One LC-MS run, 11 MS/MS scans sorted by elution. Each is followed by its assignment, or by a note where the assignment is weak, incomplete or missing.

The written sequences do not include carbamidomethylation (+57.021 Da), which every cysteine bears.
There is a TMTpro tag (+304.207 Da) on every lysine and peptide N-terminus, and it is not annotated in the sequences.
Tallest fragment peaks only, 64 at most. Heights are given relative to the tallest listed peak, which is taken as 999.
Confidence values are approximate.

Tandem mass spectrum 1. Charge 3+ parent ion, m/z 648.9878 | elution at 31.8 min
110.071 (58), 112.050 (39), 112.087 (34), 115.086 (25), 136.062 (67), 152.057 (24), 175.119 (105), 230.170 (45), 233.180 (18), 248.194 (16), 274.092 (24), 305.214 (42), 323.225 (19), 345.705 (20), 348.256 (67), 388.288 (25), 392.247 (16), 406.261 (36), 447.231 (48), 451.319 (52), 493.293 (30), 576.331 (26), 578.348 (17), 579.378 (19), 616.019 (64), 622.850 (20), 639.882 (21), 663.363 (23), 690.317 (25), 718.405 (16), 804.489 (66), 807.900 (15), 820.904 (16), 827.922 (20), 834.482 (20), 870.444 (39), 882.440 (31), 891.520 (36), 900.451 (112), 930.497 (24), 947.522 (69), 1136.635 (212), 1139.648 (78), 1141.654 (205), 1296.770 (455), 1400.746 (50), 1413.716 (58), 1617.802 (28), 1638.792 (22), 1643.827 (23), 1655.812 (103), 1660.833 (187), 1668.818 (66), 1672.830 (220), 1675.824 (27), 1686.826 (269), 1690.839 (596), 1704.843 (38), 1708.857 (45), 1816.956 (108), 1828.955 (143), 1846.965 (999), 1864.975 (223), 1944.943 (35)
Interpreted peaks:
175.119  y1
447.231  y4
576.331  b3
663.363  b4
947.522  b6
622.850  b9++
690.317  y7-H3PO4
900.451  y9-H3PO4
1413.716  y14-H3PO4
930.497  b6-NH3
1139.648  b8-H2O
1400.746  b11-H3PO4
1638.792  b13-H2O
406.261  a1
1944.943  precursor
112.087  immonium R-NH3
305.214  cleaved tag
Best match: EAASQRPLSSS[Phospho]ASNR
Match probability: 65%
Lower-ranked matches: EAASQRPLSS[Phospho]SASNR (30%)

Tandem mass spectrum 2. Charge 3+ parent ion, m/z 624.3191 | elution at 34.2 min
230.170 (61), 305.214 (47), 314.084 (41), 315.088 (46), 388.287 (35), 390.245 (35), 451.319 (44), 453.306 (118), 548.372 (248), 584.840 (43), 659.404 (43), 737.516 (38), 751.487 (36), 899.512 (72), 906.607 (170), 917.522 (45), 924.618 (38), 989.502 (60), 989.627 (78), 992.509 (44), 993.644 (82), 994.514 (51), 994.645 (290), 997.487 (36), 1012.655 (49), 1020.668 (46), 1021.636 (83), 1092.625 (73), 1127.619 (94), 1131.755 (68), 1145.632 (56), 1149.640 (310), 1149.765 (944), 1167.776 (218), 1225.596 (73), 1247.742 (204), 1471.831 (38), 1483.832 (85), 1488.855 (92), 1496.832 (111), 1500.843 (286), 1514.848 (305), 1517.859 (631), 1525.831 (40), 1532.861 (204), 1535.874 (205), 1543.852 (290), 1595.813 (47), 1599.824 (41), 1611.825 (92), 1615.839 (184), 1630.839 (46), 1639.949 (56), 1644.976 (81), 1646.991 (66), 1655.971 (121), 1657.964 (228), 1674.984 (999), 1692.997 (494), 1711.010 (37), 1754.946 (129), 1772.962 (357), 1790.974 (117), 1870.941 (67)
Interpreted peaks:
451.319  y1
548.372  y2
659.404  y3-H2O
997.487  b6-H3PO4
1225.596  b8-H3PO4
1870.941  precursor
305.214  cleaved tag
Best match: RGSRS[Phospho]S[Phospho]VEPK
Match probability: 40%
Lower-ranked matches: RGS[Phospho]RS[Phospho]SVEPK (30%); RGS[Phospho]RSS[Phospho]VEPK (20%)

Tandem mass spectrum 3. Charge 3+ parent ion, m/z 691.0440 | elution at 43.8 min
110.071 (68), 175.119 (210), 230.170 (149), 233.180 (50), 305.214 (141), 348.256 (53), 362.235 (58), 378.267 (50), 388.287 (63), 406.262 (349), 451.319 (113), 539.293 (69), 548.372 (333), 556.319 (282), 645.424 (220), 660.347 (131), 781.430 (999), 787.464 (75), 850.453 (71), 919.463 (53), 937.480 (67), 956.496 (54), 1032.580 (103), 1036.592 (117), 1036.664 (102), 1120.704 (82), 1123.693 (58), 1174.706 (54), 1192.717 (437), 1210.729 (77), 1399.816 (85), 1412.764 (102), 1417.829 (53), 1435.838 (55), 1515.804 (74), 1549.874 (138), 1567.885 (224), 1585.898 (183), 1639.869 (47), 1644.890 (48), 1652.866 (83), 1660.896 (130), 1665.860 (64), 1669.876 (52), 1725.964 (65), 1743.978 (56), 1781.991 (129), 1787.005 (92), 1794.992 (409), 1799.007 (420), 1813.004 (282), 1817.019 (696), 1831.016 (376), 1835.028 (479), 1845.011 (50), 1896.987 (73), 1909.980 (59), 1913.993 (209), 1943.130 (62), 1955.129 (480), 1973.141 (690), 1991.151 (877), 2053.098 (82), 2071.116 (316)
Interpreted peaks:
175.119  y1
556.319  y6
781.430  y8
1665.860  y13
406.262  b1
1036.664  b4
1123.693  b5
1515.804  b8
539.293  y6-NH3
850.453  y9-H3PO4
937.480  y10-H3PO4
1567.885  y13-H3PO4
1192.717  b6-H3PO4
1417.829  b8-H3PO4
378.267  a1
2071.116  precursor
305.214  cleaved tag
Best match: TPTKSS[Phospho]PQPAAAAR
Match probability: 98%
Lower-ranked matches: none close
Modified residues: phosphorylation on S6
Error: -0.9 ppm
Matched intensity: 30%

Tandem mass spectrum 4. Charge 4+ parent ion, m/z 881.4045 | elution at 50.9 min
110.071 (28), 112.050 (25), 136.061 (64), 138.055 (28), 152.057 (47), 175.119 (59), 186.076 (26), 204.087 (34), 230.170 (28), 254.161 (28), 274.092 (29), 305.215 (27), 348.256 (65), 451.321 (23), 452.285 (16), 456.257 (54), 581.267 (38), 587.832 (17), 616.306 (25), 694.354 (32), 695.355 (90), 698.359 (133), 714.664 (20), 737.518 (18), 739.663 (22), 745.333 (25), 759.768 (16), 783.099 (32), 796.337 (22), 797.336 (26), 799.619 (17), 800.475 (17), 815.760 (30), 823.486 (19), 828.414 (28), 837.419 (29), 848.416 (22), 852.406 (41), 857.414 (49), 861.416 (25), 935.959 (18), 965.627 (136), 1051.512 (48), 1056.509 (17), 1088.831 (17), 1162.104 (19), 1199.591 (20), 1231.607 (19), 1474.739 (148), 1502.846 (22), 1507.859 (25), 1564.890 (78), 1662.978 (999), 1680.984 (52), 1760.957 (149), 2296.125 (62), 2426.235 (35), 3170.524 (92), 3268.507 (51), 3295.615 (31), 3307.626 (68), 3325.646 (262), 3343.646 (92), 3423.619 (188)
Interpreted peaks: no assignments
Best match: unknown

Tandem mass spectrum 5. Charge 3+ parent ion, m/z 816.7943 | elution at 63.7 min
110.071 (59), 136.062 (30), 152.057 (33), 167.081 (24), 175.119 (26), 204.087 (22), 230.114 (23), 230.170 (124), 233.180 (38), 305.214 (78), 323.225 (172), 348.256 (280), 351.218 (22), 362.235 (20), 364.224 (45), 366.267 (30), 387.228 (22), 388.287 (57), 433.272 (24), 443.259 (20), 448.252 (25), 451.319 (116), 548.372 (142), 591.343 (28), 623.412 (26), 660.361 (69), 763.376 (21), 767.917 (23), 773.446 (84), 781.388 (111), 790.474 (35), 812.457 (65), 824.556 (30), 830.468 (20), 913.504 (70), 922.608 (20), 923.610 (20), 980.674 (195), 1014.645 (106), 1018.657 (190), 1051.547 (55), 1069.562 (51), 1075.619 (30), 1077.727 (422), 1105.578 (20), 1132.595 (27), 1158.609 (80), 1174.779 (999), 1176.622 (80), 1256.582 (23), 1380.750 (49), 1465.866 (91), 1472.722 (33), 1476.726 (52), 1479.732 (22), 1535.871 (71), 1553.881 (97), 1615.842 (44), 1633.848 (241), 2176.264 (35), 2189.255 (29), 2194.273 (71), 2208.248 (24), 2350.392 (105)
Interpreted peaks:
451.319  y1
980.674  y3
1077.727  y4
1174.779  y5
623.412  y6++
362.235  b1
433.272  b2
591.343  b4
660.361  b5-H3PO4
773.446  b6-H3PO4
830.468  b7-H3PO4
1105.578  b10-H3PO4
1176.622  b11-H3PO4
1256.582  b11-H2O
230.114  AGT internal
305.214  cleaved tag
Best match: GAGTS[Phospho]LGTSSAPPPKK
Match probability: 95%
Lower-ranked matches: none close
Modified residues: phosphorylation on S5
Error: +0.2 ppm
Matched intensity: 42%
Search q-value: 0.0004

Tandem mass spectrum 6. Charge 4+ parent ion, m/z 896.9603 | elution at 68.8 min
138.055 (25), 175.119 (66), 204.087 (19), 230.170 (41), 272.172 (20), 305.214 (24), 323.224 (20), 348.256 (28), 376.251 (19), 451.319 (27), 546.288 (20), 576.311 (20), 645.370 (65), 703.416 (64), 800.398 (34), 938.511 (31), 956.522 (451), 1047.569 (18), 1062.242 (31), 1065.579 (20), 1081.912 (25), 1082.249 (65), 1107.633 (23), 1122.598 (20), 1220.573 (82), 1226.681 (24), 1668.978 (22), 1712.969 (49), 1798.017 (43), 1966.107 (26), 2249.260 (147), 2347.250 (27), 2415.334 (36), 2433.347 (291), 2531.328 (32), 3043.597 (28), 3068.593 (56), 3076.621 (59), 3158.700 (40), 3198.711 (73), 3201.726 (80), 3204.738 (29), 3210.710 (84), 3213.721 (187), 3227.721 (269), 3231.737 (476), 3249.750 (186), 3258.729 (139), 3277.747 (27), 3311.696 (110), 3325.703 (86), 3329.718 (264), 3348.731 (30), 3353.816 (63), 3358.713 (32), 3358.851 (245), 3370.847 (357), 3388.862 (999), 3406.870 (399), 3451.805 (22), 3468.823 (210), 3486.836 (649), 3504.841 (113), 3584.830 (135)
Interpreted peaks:
175.119  y1
546.288  y4
1107.633  y6
1668.978  y8
1798.017  y9
2347.250  y14
2531.328  y16
376.251  b1
703.416  b5
1966.107  y11-H3PO4
2249.260  y14-H3PO4
2433.347  y16-H3PO4
956.522  b8-H3PO4
1220.573  b10-H2O
348.256  a1
3584.830  precursor
305.214  cleaved tag
Best match: AGGGRPSS[Phospho]PSPSVVS[Phospho]EKEKEELER
Match probability: 50%
Lower-ranked matches: AGGGRPSS[Phospho]PS[Phospho]PSVVSEKEKEELER (15%); AGGGRPSS[Phospho]PSPS[Phospho]VVSEKEKEELER (10%); AGGGRPS[Phospho]SPSPSVVS[Phospho]EKEKEELER (5%)

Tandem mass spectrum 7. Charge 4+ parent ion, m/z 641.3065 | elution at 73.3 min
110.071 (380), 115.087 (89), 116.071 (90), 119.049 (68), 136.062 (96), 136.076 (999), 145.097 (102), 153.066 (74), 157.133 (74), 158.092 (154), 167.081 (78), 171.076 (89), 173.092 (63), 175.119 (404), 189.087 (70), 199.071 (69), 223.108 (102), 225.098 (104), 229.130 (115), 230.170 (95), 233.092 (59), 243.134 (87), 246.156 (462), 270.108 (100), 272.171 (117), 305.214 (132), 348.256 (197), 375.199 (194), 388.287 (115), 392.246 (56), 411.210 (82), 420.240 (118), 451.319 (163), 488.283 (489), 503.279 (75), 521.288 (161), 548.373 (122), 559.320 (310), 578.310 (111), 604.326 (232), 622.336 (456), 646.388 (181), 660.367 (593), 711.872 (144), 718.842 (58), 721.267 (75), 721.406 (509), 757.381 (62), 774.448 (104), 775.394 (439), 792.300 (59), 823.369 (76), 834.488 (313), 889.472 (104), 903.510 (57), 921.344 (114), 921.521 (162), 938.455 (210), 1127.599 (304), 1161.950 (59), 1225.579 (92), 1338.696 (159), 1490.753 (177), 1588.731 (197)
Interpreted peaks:
175.119  y1
246.156  y2
375.199  y3
488.283  y4
559.320  y5
660.367  y6
775.394  y7
938.455  y8
420.240  b1
521.288  b2
622.336  b3
721.406  b4
834.488  b5
921.521  b6
1225.579  b8
718.842  b10++
158.092  y1-NH3
229.130  y2-NH3
757.381  y7-H2O
503.279  b2-H2O
604.326  b3-H2O
903.510  b6-H2O
1127.599  b8-H3PO4
1338.696  b10-H3PO4
392.246  a1
145.097  TA-CO internal
171.076  TS-H2O internal
173.092  TA internal
189.087  TS internal
225.098  SH internal
243.134  LE internal
110.071  immonium H
136.076  immonium Y
305.214  cleaved tag
Best match: DTTVISHS[Phospho]PNTSYDTALEAR
Match probability: 95%
Lower-ranked matches: none close
Modified residues: phosphorylation on S8
Error: -0.1 ppm
Matched intensity: 72%
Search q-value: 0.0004

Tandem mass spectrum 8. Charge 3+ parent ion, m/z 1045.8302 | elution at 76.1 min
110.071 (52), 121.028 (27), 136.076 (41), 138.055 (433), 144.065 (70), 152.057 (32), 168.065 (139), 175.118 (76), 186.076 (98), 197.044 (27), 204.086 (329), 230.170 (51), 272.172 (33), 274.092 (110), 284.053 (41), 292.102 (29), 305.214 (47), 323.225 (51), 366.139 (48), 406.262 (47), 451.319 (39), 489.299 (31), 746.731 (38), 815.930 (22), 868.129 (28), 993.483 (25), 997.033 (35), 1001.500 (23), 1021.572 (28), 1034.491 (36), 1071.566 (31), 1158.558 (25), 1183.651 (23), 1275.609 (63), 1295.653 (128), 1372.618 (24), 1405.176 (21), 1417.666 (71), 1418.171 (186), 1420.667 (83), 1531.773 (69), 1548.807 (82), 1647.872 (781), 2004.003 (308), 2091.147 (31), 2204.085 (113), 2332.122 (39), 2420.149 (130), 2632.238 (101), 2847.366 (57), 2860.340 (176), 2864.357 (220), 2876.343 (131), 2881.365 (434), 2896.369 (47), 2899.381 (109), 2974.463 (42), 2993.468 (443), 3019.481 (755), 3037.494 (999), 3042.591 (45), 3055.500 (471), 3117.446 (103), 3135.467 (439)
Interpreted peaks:
175.118  y1
1295.653  y13
1548.807  y15
1647.872  y16
2004.003  y20
2204.085  y22
406.262  b1
1531.773  y15-NH3
815.930  y16-NH3++
2632.238  y26-H3PO4
489.299  b2-H2O
1034.491  b7-H3PO4
1275.609  b10-H3PO4
3135.467  precursor
305.214  cleaved tag
Best match: TTES[Phospho]EAEGPSDVPRPGPAVAGPLNSCR
Match probability: 50%
Lower-ranked matches: TT[Phospho]ESEAEGPSDVPRPGPAVAGPLNSCR (40%)

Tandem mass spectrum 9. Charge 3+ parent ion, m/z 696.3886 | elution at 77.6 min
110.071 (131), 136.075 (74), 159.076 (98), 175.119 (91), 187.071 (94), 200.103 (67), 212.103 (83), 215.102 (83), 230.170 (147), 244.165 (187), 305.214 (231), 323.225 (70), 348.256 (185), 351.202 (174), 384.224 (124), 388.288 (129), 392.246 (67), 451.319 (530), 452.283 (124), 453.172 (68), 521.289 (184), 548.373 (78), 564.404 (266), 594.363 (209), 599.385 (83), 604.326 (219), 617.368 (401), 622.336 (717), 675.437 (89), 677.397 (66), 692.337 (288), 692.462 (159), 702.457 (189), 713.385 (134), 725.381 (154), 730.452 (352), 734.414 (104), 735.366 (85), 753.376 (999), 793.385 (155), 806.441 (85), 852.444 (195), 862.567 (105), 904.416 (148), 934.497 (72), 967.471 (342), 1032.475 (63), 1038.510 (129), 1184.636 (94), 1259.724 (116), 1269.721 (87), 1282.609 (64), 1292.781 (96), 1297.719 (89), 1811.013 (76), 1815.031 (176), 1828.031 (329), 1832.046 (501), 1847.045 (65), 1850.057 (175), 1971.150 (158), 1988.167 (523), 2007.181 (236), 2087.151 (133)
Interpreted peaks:
451.319  y1
564.404  y2
692.462  y3
862.567  y5
1259.724  y9
1282.609  b9
675.437  y3-NH3
617.368  b3-H3PO4
730.452  b4-H3PO4
1184.636  b9-H3PO4
1297.719  b10-H3PO4
713.385  b11-H3PO4++
753.376  b11-H2O++
2087.151  precursor
305.214  cleaved tag
Best match: RSS[Phospho]LPNGEGLQLK
Match probability: 80%
Lower-ranked matches: RS[Phospho]SLPNGEGLQLK (20%)

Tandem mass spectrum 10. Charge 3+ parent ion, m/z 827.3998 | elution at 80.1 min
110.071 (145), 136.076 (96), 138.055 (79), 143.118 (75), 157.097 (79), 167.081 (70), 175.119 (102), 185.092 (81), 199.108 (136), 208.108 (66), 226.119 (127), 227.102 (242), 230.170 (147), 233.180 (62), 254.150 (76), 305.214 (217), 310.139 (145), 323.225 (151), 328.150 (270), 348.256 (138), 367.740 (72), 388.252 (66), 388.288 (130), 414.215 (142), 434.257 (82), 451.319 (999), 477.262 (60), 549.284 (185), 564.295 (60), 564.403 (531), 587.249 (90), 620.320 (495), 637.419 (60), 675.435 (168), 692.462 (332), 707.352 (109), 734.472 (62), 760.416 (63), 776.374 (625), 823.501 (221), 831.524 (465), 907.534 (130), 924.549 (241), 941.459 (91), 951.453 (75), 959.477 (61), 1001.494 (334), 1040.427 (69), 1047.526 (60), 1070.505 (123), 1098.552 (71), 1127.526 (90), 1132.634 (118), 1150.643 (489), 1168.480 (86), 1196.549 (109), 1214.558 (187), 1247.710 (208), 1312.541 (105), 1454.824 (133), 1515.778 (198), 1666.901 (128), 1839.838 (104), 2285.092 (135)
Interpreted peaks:
451.319  y1
564.403  y2
692.462  y3
823.501  y4
924.549  y5
1150.643  y7
434.257  b1
549.284  b2
620.320  b3
707.352  b4
675.435  y3-NH3
1132.634  y7-H2O
776.374  b5-H3PO4
1040.427  b7-H2O
1168.480  b8-H2O
1312.541  b10-H2O
157.097  PS-CO internal
167.081  PS-H2O internal
185.092  PS internal
199.108  PE-CO internal
227.102  PE internal
310.139  PET-H2O internal
328.150  PET internal
587.249  PETMQ internal
305.214  cleaved tag
Best match: EDASS[Phospho]PSQGSPETMQLK
Match probability: 98%
Lower-ranked matches: none close
Modified residues: phosphorylation on S5
Error: -0.9 ppm
Matched intensity: 57%
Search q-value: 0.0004

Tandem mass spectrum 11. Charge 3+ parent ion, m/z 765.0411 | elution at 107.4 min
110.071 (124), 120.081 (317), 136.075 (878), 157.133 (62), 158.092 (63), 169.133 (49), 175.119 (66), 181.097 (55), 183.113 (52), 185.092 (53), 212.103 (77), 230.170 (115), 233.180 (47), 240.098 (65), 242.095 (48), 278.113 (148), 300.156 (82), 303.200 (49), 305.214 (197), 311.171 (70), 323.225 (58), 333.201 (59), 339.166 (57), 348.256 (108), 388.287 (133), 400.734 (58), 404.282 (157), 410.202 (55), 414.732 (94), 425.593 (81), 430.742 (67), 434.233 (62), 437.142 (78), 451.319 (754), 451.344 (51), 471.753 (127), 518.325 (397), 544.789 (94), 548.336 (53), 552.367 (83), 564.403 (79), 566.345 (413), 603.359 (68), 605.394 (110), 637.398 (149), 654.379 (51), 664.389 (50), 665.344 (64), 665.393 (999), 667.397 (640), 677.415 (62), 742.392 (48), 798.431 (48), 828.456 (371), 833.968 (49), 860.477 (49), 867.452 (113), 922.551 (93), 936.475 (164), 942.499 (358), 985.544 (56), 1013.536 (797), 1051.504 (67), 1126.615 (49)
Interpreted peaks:
451.319  y1
566.345  y2
667.397  y3
798.431  y4
404.282  b1
518.325  b2
665.393  b3
828.456  b4
942.499  b5
1013.536  b6
1126.615  b7
548.336  y2-H2O
867.452  y5-H3PO4
434.233  y5-H3PO4++
637.398  a3
985.544  a6
278.113  YN internal
300.156  ALD internal
120.081  immonium F
136.075  immonium Y
305.214  cleaved tag
Best match: VNFYNALDSS[Phospho]MTDK
Match probability: 75%
Lower-ranked matches: VNFYNALDS[Phospho]SMTDK (20%)

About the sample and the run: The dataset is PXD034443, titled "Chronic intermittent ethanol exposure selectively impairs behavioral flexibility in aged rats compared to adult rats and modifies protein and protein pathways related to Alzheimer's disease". Sample origin: Rattus norvegicus. Sample details: material: hippocampus; time: aged (70 weeks old at start); extract: phosphopeptide enrichment; tmt mix: ethanol gavage and water gavage rats; fraction: 4. Proteins were cut into peptides with trypsin. Acquisition was done on Q Exactive HF.